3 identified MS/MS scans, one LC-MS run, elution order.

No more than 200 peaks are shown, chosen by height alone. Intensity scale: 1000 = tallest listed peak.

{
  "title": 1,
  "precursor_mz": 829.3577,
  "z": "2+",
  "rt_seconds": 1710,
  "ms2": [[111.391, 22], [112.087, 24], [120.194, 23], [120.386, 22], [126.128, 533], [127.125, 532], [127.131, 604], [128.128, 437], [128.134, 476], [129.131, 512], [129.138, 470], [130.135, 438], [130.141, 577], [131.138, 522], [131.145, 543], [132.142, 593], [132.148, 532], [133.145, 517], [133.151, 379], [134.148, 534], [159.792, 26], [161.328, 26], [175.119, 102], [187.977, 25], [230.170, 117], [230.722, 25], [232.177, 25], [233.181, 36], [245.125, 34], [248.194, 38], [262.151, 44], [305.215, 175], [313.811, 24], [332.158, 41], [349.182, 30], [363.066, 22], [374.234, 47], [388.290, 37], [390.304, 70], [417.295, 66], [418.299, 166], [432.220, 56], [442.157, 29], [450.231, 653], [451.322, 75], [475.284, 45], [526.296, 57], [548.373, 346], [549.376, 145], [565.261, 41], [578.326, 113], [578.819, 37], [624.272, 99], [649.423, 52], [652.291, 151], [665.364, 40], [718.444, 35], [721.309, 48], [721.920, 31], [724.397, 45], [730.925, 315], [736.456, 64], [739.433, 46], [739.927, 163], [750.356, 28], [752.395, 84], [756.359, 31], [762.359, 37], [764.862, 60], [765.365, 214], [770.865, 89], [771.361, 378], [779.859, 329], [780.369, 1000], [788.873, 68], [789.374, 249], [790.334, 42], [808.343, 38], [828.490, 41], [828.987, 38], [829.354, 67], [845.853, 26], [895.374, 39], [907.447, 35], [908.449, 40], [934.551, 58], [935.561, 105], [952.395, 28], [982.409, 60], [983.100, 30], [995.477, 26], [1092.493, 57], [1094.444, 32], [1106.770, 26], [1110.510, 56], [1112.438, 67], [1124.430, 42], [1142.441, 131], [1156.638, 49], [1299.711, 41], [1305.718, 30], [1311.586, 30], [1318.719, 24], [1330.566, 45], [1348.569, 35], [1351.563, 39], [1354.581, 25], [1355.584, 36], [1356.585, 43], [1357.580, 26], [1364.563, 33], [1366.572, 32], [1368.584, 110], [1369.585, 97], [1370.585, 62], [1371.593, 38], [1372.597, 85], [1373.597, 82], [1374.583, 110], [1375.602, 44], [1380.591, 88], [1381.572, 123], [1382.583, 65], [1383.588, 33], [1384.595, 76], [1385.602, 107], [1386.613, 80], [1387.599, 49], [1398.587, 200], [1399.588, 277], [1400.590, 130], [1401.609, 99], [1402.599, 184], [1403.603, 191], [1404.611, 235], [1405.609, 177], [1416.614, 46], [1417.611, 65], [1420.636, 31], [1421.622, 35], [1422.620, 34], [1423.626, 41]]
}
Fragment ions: 175.119: y1 +R, 262.151: y2 +S, 349.182: y3 +S, 450.231: y4 +T, 565.261: y5 +D, 652.291: y6 +S, 418.299: b1 +(tmtpro)-L, 578.326: b2 +C(cam), 665.364: b3 +S, 752.395: b4 +S, 245.125: y2-17, 332.158: y3-17, 432.220: y4-18, 721.309: y7-98, 808.343: y8-98, 895.374: y9-98, 982.409: y10-98, 1142.441: y11-98, 908.449: b6-98, 995.477: b7-98, 1110.510: b8-98, 390.304: a1, 724.397: a4, 780.369: prec-98^2, 829.354: prec^2, 112.087: Imm-R-17, 305.215: tag ion, 126.128: reporter ion, 127.125: reporter ion, 127.131: reporter ion, 128.128: reporter ion, 128.134: reporter ion, 129.131: reporter ion, 129.138: reporter ion, 130.135: reporter ion, 130.141: reporter ion, 131.138: reporter ion, 131.145: reporter ion, 132.142: reporter ion, 132.148: reporter ion, 133.145: reporter ion, 133.151: reporter ion, 134.148: reporter ion
Likeliest peptide: (tmtpro)-LC(cam)SSSS(ph)SDTSSR
Confidence: 90%
Alternatives: (tmtpro)-LC(cam)SSS(ph)SSDTSSR (confidence 5%)
Localization is not certain.
Modifications: a TMTpro tag on the N-terminus, carbamidomethylation on C2 and phosphorylation on S6 | Measured neutral mass: 1656.701 Da | Residues whose order the peaks leave open: S5-S6

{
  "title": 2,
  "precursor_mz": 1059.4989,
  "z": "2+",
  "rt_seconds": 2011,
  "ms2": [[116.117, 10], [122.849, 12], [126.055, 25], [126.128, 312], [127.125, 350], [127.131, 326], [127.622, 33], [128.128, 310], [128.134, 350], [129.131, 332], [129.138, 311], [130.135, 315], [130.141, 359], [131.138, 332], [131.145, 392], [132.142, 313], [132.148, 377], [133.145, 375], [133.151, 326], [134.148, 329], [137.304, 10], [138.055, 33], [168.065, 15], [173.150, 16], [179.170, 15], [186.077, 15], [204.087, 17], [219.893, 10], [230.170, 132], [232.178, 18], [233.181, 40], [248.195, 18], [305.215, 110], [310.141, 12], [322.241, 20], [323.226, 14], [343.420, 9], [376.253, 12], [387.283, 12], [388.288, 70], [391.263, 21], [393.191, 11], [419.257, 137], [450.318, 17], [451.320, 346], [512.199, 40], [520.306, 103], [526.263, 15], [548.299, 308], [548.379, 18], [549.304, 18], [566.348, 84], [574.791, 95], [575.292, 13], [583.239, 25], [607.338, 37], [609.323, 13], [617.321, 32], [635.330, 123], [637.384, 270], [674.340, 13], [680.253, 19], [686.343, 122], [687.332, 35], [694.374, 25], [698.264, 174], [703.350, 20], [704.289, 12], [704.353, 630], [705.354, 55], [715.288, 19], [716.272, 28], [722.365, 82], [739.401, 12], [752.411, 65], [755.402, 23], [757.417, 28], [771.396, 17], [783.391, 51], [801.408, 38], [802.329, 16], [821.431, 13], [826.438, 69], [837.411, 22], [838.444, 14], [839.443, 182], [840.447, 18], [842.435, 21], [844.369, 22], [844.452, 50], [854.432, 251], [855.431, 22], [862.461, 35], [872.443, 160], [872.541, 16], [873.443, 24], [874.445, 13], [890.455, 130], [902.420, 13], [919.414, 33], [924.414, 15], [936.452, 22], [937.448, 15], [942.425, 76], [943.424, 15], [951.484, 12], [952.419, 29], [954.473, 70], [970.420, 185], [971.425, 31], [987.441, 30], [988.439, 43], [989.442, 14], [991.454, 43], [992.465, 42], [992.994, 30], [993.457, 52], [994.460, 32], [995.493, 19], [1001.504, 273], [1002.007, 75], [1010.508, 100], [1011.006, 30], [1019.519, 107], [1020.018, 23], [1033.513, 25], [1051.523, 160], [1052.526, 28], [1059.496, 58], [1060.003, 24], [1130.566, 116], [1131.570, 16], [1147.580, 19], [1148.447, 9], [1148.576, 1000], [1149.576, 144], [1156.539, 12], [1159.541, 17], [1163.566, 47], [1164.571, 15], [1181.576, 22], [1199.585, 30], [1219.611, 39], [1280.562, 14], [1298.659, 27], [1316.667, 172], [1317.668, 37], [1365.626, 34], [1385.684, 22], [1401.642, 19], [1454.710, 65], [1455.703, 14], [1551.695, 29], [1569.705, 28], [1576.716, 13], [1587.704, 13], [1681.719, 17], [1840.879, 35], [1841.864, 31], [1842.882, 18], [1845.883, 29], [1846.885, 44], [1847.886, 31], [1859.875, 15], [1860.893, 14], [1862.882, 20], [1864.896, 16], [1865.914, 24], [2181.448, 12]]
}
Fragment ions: 451.320: y1 +K(tmtpro), 566.348: y2 +D, 637.384: y3 +A, 752.411: y4 +D, 839.443: y5 +S, 954.473: y6 +D, 1051.523: y7 +P, 526.263: y7^2, 1148.576: y8 +P, 574.791: y8^2, 1219.611: y9 +A, 1316.667: y10 +P, 419.257: b1 +(tmtpro)-N, 548.299: b2 +E, 635.330: b3 +S, 802.329: b4 +S(ph), 970.420: b6 +PA, 821.431: y5-18, 936.452: y6-18, 1033.513: y7-18, 1130.566: y8-18, 1298.659: y10-18, 1385.684: y11-98, 1681.719: y13-18, 617.321: b3-18, 704.353: b4-98, 801.408: b5-98, 872.443: b6-98, 1181.576: b9-98, 1569.705: b13-98, 391.263: a1, 520.306: a2, 607.338: a3, 942.425: a6, 1010.508: prec-98^2, 1059.496: prec^2, 310.141: PPD internal, 512.199: PPDSD internal, 583.239: PPDSDA internal, 305.215: tag ion, 126.128: reporter ion, 127.125: reporter ion, 127.131: reporter ion, 128.128: reporter ion, 128.134: reporter ion, 129.131: reporter ion, 129.138: reporter ion, 130.135: reporter ion, 130.141: reporter ion, 131.138: reporter ion, 131.145: reporter ion, 132.142: reporter ion, 132.148: reporter ion, 133.145: reporter ion, 133.151: reporter ion, 134.148: reporter ion, 549.304: b2 13C, 575.292: y8^2 13C, 705.354: b4-98 13C, 840.447: y5 13C, 873.443: b6-98 13C, 874.445: b6-98 13C2, 937.448: y6-18 13C, 943.424: a6 13C, 971.425: b6 13C, 1011.006: prec-98^2 13C, 1052.526: y7 13C, 1060.003: prec^2 13C, 1131.570: y8-18 13C, 1149.576: y8 13C, 1317.668: y10 13C
Likeliest peptide: (tmtpro)-NESS(ph)PAPPDSDADK(tmtpro)
Confidence: 99%
Alternatives: nothing close
Modifications: a TMTpro tag on the N-terminus, phosphorylation on S4 and a TMTpro tag on K14 | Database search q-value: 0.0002 | Measured neutral mass: 2116.983 Da | Residues whose order the peaks leave open: none

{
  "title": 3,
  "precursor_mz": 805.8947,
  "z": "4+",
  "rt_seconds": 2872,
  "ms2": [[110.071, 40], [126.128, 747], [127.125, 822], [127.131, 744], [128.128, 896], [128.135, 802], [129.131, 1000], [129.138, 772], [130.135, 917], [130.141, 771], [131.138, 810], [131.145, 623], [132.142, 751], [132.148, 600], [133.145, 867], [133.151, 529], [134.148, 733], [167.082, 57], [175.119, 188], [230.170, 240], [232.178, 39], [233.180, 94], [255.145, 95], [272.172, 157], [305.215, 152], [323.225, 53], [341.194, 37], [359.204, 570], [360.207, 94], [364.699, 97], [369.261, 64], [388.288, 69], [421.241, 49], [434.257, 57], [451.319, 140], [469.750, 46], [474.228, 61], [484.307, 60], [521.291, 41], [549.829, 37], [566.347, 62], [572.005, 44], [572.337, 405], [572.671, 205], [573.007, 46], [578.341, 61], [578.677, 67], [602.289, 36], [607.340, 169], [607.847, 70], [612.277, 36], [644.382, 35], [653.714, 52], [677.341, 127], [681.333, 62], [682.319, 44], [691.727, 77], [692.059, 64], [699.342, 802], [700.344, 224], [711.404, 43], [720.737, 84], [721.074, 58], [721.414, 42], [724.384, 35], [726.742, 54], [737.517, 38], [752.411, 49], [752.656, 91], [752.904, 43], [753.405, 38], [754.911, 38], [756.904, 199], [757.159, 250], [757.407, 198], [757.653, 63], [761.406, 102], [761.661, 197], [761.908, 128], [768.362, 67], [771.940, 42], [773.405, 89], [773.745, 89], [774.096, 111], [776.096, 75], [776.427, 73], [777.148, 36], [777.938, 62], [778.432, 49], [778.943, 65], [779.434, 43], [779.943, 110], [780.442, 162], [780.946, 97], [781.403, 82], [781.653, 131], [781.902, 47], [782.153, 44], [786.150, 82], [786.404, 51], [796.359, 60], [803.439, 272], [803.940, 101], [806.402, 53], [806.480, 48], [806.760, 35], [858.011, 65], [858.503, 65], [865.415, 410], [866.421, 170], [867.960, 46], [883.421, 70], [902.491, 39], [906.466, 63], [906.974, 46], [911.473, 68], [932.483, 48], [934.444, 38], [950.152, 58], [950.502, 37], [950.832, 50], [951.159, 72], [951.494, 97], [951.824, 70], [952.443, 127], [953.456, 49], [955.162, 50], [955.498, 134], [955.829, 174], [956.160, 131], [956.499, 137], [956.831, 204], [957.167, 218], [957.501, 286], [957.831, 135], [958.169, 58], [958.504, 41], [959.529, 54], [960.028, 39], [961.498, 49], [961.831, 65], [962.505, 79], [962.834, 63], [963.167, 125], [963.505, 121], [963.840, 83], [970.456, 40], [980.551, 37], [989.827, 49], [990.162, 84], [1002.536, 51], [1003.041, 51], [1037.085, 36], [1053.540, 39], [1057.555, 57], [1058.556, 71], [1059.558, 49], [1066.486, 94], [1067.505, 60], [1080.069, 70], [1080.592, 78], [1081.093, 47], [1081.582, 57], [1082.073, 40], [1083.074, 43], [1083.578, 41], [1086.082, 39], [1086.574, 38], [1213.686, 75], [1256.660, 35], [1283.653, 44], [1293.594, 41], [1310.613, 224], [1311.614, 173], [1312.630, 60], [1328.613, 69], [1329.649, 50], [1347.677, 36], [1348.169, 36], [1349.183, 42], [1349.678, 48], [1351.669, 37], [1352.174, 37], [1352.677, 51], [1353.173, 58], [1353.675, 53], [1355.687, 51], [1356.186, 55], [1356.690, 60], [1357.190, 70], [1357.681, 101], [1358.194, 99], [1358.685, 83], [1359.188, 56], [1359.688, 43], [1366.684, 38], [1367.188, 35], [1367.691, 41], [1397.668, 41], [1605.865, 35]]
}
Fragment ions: 175.119: y1 +R, 272.172: y2 +P, 359.204: y3 +S, 474.228: y4 +D, 602.289: y5 +Q, 699.342: y6 +P, 737.517: b1 +(tmtpro)-K(tmtpro), 369.261: b1^2, 484.307: b3^2 +TE, 549.829: b4^2 +M, 607.340: b5^2 +D, 1086.082: b10^2, 724.384: b10^3, 255.145: y2-17, 341.194: y3-18, 681.333: y6-18, 682.319: y6-17, 768.362: y7-98, 865.415: y8-98, 952.443: y9-98, 1066.486: y10-98, 1310.613: y12-98, 1037.085: b10-98^2, 1080.592: b11-98^2, 781.403: prec-98^4, 305.215: tag ion, 126.128: reporter ion, 127.125: reporter ion, 127.131: reporter ion, 128.128: reporter ion, 128.135: reporter ion, 129.131: reporter ion, 129.138: reporter ion, 130.135: reporter ion, 130.141: reporter ion, 131.138: reporter ion, 131.145: reporter ion, 132.142: reporter ion, 132.148: reporter ion, 133.145: reporter ion, 133.151: reporter ion, 134.148: reporter ion, 360.207: y3 13C, 607.847: b5^2 13C, 700.344: y6 13C, 781.653: prec-98^4 13C, 781.902: prec-98^4 13C2, 782.153: prec-98^4 13C3, 866.421: y8-98 13C, 1081.093: b11-98^2 13C, 1311.614: y12-98 13C
Likeliest peptide: (tmtpro)-K(tmtpro)TEMDK(tmtpro)S(ph)PFNSPS(ph)PQDSPR
Confidence: 95%
Alternatives: nothing close
Modifications: a TMTpro tag on the N-terminus, a TMTpro tag on K1, a TMTpro tag on K6, phosphorylation on S7 and phosphorylation on S13 | Measured neutral mass: 3219.550 Da | Residues whose order the peaks leave open: T2-E3, K6-N10, S11-S13

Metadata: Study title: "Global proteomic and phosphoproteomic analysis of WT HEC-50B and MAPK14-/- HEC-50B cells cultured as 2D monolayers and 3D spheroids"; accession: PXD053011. Sample: Homo sapiens. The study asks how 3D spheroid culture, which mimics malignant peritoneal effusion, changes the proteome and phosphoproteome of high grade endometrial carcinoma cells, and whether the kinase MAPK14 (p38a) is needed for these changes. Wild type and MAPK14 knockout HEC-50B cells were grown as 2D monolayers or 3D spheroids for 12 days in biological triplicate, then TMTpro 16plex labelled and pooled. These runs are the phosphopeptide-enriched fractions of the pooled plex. The proteins had been digested by trypsin. Instrument: Orbitrap Exploris 480, HCD.